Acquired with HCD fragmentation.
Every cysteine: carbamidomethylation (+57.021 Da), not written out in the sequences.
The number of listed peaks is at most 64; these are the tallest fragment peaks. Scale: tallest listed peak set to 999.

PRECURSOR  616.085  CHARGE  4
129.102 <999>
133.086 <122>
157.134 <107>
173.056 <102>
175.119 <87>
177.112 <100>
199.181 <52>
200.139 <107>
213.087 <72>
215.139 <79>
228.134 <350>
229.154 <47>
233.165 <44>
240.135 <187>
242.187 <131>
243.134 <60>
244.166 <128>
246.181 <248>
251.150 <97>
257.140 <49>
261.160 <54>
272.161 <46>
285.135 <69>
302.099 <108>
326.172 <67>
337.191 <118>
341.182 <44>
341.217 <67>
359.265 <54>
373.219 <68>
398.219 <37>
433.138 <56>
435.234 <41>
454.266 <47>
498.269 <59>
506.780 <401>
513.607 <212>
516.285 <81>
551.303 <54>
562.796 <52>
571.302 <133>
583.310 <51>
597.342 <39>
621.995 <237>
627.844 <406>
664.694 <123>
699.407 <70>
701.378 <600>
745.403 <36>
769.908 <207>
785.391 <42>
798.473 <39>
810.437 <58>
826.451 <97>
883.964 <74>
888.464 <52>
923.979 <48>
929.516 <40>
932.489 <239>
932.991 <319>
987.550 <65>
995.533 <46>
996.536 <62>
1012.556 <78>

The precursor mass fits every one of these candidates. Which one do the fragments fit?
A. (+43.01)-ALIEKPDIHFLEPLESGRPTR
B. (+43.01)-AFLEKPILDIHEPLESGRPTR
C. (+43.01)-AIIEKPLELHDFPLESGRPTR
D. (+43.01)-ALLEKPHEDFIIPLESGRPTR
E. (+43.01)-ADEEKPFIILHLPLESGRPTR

A, peptide (+43.01)-ALIEKPDIHFLEPLESGRPTR. Matched b and y ions by option: 23 for A, 9 for B, 15 for C, 15 for D and 7 for E.

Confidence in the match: high
Explained peaks: 175.119 = y1 | 373.219 = y3 | 177.112 = y4 3+ | 337.191 = y6 2+ | 1012.556 = y9 | 506.780 = y9 2+ | 571.302 = y10 2+ | 627.844 = y11 2+ | 701.378 = y12 2+ | 769.908 = y13 2+ | 513.607 = y13 3+ | 826.451 = y14 2+ | 551.303 = y14 3+ | 883.964 = y15 2+ | 932.489 = y16 2+ | 621.995 = y16 3+ | 996.536 = y17 2+ | 664.694 = y17 3+ | 745.403 = y19 3+ | 228.134 = b2 | 341.217 = b3 | 810.437 = b7 | 516.285 = b13 3+ | 785.391 = y7-NH3 | 995.533 = y9-NH3 | 498.269 = y9-NH3 2+ | 923.979 = y16-NH3 2+ | 200.139 = a2 | 213.087 = internal-PD | 215.139 = internal-IE-CO | 233.165 = internal-FL-CO | 243.134 = internal-IE | 251.150 = internal-IH | 257.140 = internal-HF-CO | 261.160 = internal-FL | 285.135 = internal-HF | 326.172 = internal-PDI | 341.182 = internal-KPD | 398.219 = internal-IHF | 454.266 = internal-KPDI | 932.991 = y16 2+ iso1